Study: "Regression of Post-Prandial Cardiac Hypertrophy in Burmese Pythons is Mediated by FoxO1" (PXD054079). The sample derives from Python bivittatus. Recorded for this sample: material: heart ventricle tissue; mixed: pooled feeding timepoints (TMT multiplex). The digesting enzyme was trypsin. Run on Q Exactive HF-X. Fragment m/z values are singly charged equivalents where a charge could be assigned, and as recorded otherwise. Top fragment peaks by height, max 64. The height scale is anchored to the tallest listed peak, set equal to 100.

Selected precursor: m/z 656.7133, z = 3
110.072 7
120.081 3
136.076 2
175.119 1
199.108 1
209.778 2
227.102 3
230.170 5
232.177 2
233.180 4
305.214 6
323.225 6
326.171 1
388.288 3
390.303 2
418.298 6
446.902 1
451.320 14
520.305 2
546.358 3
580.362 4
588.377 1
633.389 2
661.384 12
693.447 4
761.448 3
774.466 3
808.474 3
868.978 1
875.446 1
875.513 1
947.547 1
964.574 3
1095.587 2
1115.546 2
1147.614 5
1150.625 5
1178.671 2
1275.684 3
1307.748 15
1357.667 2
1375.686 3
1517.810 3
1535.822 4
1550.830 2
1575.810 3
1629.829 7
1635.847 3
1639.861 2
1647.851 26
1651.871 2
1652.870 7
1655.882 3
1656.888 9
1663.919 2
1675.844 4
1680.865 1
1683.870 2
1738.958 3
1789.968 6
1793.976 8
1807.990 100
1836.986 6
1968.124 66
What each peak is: 451.320 y1 +K[TMTpro]; 580.362 y2 +E; 693.447 y3 +L; 808.474 y4 +D; 964.574 y5 +R; 1307.748 y8 +LTE; 1550.830 y10 +QD; 418.298 b1 +[TMTpro]-L; 546.358 b2 +Q; 661.384 b3 +D; 774.466 b4 +L; 875.513 b5 +T; 1275.684 b8 +ERD; 1517.810 b10 +LE; 947.547 y5-NH3; 390.303 a1; 633.389 a3; 1968.124 p; 305.214 whole tag
Hits:
1. [TMTpro]-LQDLTERDLEK[TMTpro] (confidence 0.99)
Modifications: a TMTpro tag on the N-terminus and a TMTpro tag on K11
Formula: C73[13C]14H148N18[15N]4O28
Mass error: -0.2 ppm
Share of listed intensity explained: 36%
Cleavages seen: 10 of 10
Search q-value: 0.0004
Species: Python bivittatus
Observed mass: 1967.118 Da
Residues the ladder does not order: none